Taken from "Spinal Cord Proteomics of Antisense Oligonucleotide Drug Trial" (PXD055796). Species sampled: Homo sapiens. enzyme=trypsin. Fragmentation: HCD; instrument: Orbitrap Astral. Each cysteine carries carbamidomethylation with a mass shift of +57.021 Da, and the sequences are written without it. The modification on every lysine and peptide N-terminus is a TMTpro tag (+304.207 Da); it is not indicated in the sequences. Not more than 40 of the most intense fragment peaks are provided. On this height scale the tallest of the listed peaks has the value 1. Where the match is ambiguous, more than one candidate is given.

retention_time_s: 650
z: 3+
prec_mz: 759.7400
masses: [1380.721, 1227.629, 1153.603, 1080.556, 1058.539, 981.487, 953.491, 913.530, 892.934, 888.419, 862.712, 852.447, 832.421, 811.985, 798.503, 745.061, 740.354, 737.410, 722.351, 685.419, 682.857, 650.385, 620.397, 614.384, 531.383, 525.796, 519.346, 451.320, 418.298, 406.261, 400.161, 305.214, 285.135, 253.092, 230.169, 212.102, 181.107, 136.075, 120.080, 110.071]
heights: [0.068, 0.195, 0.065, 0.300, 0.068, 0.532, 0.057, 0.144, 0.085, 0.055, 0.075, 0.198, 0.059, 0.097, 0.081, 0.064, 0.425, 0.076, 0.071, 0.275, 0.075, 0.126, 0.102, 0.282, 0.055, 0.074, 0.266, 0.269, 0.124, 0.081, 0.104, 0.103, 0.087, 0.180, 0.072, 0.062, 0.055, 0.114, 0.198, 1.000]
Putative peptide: TLMSDEVFHDIAYK
Assignment confidence: secure
Mods: only the fixed ones
Formula: C91[13C]14H163N19[15N]4O30S
Explained intensity: 81%
Bonds covered: 13 of 13
Termini: one end was not made by the enzyme
Order not fixed by the main ion series: none
Peaks accounted for: y1+ = 451.320; y2+ = 614.384; y3+ = 685.419; y4+ = 798.503; y5+ = 913.530; y6++ = 525.796; b1+ = 406.261; b2+ = 519.346; b3+ = 650.385; b4+ = 737.410; b5+ = 852.447; b6+ = 981.487; b7+ = 1080.556; b8+ = 1227.629; b10++ = 740.354; b12++ = 832.421; a6+ = 953.491; int HD = 253.092; int FH = 285.135; int FHD = 400.161; imm(H) = 110.071; imm(F) = 120.080; imm(Y) = 136.075; tag ion = 305.214